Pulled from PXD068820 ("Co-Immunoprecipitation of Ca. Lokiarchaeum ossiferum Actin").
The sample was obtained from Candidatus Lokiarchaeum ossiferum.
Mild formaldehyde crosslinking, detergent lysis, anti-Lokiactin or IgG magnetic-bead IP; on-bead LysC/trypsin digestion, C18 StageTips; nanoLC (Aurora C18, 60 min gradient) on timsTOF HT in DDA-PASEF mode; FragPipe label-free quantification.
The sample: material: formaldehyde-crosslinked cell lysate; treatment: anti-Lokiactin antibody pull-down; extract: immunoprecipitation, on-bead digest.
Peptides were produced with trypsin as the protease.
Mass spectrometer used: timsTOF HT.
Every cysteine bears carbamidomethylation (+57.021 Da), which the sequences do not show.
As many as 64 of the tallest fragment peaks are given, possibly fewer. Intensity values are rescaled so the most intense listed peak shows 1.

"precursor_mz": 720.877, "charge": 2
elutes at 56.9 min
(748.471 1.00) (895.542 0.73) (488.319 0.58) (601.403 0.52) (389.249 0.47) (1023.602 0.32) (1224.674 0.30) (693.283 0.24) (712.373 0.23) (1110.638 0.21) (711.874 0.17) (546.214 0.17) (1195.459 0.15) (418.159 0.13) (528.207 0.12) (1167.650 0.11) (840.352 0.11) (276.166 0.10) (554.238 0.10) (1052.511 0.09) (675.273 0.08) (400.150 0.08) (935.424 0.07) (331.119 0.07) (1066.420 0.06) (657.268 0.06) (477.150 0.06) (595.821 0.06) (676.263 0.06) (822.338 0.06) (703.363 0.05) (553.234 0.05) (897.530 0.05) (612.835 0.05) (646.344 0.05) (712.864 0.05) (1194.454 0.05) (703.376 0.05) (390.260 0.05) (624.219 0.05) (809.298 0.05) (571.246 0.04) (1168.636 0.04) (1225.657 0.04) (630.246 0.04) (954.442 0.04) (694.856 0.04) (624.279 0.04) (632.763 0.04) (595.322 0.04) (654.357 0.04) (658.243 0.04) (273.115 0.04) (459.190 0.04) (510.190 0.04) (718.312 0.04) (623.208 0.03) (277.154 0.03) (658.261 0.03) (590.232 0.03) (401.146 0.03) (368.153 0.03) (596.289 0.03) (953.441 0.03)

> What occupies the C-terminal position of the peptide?
Arginine (R)

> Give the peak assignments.
276.17  y2
389.25  y3
488.32  y4
601.40  y5
748.47  y6
895.54  y7
1023.60  y8
1110.64  y9
1167.65  y10
1224.67  y11
612.84  y11 2+
331.12  b4
418.16  b5
546.21  b6
693.28  b7
840.35  b8
953.44  b9
1052.51  b10
654.36  y12-H2O 2+
400.15  b5-H2O
528.21  b6-H2O
675.27  b7-H2O
676.26  b7-NH3
822.34  b8-H2O
935.42  b9-H2O
711.87  precursor-H2O 2+
712.37  precursor-NH3 2+

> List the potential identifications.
{"DTGGSQFFIVLTR": "99%"}

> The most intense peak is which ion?
Ion: y6. m/z: 748.471. Corresponds to the last 6 residues (FIVLTR), charge 1+.

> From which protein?
peptidylprolyl isomerase (NEF87_002066, A0ABY6HTA6), residues 95 to 107.

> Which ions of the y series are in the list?
y2, y3, y4, y5, y6, y7, y8, y9, y10 and y11.